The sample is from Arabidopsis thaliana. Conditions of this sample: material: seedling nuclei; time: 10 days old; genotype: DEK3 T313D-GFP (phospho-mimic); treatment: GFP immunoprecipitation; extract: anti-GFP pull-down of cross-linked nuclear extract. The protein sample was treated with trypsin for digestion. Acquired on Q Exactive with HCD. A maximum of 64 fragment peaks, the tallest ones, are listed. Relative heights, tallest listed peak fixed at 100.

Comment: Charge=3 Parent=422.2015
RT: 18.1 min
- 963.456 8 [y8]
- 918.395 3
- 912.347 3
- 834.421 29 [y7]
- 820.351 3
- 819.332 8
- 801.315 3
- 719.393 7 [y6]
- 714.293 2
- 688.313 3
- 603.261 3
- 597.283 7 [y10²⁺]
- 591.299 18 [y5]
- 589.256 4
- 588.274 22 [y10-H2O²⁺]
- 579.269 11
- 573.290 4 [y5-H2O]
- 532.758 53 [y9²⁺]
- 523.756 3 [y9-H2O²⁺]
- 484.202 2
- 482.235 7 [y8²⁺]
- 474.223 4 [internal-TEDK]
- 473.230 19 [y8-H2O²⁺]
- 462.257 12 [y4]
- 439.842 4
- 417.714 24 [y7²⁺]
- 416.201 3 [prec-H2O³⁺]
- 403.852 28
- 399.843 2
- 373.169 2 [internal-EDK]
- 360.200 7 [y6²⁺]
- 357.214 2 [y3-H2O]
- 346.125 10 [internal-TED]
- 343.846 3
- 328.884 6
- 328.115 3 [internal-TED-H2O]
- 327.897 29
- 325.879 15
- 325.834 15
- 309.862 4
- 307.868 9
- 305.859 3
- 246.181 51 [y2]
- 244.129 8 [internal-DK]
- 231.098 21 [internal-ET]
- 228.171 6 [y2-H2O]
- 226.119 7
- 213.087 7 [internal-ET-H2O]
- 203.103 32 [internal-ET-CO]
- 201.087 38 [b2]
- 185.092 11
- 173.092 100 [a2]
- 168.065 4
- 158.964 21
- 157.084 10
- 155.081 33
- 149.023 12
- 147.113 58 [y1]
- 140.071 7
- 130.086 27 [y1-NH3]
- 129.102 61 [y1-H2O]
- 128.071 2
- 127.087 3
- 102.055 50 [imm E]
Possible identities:
1. AETEDKESEVK: 0.99
Chemical formula: C51H85N13O24; Calculated mass: 1263.5830 Da; Bonds covered: 9 of 10; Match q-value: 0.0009